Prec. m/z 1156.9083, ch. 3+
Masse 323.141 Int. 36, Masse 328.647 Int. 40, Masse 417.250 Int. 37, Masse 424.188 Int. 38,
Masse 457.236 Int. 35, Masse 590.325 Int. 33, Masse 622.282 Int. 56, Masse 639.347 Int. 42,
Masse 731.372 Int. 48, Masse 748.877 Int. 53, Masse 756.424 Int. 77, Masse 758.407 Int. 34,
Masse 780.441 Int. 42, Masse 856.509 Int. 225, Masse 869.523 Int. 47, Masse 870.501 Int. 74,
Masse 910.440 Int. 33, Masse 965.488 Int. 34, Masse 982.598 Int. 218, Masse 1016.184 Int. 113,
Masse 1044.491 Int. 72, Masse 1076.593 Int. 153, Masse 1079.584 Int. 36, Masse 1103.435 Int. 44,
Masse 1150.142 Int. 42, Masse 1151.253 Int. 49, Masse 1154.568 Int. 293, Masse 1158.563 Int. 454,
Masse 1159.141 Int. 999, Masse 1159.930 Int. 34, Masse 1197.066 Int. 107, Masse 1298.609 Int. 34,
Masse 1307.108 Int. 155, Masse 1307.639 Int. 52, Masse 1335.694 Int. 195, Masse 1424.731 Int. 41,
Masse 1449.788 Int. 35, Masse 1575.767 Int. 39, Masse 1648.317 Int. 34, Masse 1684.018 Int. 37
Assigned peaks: 856.51 (y8), 1076.59 (y10 +GY), 748.88 (y14^2), 424.19 (b3 +FEF), 622.28 (b5 +PT), 1044.49 (b19^2), 1197.07 (b22^2 +ASF), 1307.11 (b24^2 +GY), 1298.61 (b24-NH3^2), 1151.25 (parent-NH3^3)
Likeliest peptide: FEFPTPDDKPGPPIISFSDASFGYPGGPLLFR
Confidence: 60%

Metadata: Origin (species): Arabidopsis thaliana. Recorded for this sample: extract: IgG bead affinity purification, in-gel tryptic digest. Proteolysis: trypsin. Acquisition was done on maXis.